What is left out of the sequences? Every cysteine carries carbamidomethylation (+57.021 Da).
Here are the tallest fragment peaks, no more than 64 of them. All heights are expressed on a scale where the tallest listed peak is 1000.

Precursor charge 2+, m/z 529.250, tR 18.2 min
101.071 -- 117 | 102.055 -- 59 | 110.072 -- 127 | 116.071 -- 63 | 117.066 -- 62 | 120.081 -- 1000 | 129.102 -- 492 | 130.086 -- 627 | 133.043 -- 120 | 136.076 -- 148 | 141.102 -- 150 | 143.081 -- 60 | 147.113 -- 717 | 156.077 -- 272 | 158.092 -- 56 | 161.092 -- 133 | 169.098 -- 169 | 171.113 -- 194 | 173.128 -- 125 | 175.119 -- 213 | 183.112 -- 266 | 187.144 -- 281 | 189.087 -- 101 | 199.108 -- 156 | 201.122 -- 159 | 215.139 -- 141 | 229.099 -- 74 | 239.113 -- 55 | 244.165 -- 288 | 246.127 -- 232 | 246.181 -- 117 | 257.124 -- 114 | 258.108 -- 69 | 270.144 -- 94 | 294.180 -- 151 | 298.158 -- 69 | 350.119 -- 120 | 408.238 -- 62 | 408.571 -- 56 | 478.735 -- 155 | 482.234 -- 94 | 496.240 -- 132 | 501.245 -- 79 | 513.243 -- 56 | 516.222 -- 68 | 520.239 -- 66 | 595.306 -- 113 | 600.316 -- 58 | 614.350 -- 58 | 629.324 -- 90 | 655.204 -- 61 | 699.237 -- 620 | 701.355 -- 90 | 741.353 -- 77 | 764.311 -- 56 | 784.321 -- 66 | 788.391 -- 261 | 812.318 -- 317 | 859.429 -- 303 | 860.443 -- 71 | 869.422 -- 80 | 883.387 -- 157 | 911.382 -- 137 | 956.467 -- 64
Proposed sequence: TSQNMDLVK, carrying a sodium ion in place of a proton (+21.982 Da) at an undetermined site
Certainty: fairly confident, 90%
Ion assignments: 101.071 is immonium Q | 129.102 is y(1)-H2O | 130.086 is y(1)-NH3 | 147.113 is y(1) | 161.092 is a(2) | 189.087 is b(2) | 246.181 is y(2) | 478.735 is y(8)++ | 520.239 is precursor-H2O++ | 699.237 is b(6) | 741.353 is y(6) | 784.321 is a(7) | 812.318 is b(7) | 869.422 is y(7) | 911.382 is b(8) | 956.467 is y(8)

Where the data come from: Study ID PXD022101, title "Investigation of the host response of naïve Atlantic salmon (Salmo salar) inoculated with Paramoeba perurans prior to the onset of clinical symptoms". Sample species: Salmo salar. Experimental condition: material: blood serum. Proteins were proteolysed with trypsin. These are HCD spectra acquired on Q Exactive.